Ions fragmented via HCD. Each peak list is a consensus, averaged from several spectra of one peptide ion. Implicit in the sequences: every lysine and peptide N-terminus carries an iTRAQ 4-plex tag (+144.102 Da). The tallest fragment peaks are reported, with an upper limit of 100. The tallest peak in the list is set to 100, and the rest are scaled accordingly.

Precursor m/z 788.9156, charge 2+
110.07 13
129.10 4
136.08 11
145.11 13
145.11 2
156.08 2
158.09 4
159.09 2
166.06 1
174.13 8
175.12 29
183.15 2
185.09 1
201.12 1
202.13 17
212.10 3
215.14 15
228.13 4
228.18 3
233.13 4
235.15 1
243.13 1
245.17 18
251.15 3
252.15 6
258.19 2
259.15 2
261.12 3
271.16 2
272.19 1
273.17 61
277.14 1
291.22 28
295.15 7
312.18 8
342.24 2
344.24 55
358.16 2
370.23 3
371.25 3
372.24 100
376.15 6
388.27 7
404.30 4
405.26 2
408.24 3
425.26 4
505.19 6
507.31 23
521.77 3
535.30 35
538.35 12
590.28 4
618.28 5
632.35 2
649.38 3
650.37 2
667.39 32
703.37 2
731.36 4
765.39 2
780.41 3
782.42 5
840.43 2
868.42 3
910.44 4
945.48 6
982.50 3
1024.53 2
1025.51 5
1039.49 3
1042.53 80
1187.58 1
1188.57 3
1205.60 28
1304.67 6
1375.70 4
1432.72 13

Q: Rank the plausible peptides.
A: GAVYPYDELLHR
Match confidence: 99%

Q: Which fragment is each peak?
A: 372.24 [b3], 1042.53 [y8], 273.17 [b2], 344.24 [a3], 535.30 [b4], 667.39 [y5], 175.12 [y1], 1205.60 [y9], 507.31 [a4], 245.17 [a2], 202.13 [b1], 215.14 [int(EL-CO)], 110.07 [imm H], 145.11 [tag ion], 538.35 [y4], 136.08 [imm Y], 312.18 [y2], 174.13 [a1], 295.15 [y2-NH3], 945.48 [y7], 376.15 [int(PYD)], 1304.67 [y10], 505.19 [int(PYDE)], 618.28 [int(PYDEL)], 782.42 [y6], 1025.51 [y8-NH3], 425.26 [y3], 1375.70 [y11], 731.36 [int(PYDELL)], 158.09 [y1-NH3], 910.44 [b7], 233.13 [int(YP-CO)], 521.77 [y8²⁺], 1039.49 [b8], 251.15 [int(LH)], 780.41 [precursor-NH3²⁺], 408.24 [y3-NH3], 649.38 [y5-H2O], 1188.57 [y9-NH3], 261.12 [int(YP)], 1024.53 [y8-H2O], 650.37 [y5-NH3], 358.16 [int(DEL)], 765.39 [y6-NH3], 632.35 [b5], 1187.58 [y9-H2O], 243.13 [int(EL)]

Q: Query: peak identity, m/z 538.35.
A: The identity of the m/z 538.35 peak is y4: the last 4 residues (LLHR), charge 1+.

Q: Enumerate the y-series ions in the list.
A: y1, y2, y3, y4, y5, y6, y7, y8, y9, y10 and y11.

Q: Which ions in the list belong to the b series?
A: b1, b2, b3, b4, b5, b7 and b8.